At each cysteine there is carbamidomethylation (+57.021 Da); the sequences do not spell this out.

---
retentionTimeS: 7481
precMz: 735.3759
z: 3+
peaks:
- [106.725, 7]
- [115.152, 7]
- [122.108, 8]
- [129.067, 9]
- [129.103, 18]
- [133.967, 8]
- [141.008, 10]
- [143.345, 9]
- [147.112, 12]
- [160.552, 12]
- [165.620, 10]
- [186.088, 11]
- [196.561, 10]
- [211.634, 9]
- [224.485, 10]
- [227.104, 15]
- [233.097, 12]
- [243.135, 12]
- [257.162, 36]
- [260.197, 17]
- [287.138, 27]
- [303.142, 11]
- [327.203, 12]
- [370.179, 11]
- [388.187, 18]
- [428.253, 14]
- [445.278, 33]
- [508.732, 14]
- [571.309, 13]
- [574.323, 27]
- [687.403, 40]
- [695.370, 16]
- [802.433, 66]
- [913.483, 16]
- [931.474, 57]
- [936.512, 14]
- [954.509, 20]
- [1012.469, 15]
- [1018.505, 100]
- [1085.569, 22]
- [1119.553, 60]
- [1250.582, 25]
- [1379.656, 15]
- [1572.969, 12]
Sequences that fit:
1. GAGVTLNVLEMTSEDLENALK [99%]
Mods: none; Molecular formula: C93H158N24O35S; Bonds covered: 12 of 20; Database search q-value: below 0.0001; Precursor neutral mass: 2203.106 Da; Order not shown by the fragments: G1-A2, V4-E10, N18-A19
Peak identities:
147.11,y1+
260.20,y2+
445.28,y4+
574.32,y5+
687.40,y6+
802.43,y7+
931.47,y8+
1018.51,y9+
1119.55,y10+
1250.58,y11+
129.07,b2+
186.09,b3+
1085.57,b11+
129.10,y1-H2O+
428.25,y4-NH3+
695.37,b8-NH3+
936.51,b10-H2O+
233.10,int(MT)
243.14,int(LE)
327.20,int(LNV)

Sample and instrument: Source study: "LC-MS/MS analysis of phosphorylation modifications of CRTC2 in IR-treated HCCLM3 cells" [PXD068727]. The sample was sourced from Homo sapiens. Sample details: strain: HCCLM3; material: cells; treatment: ionizing irradiation; extract: CRTC2 pull-down, tryptic digest. The proteins had been digested by trypsin. The mass spectrometer used was Orbitrap Eclipse, with HCD as the fragmentation method.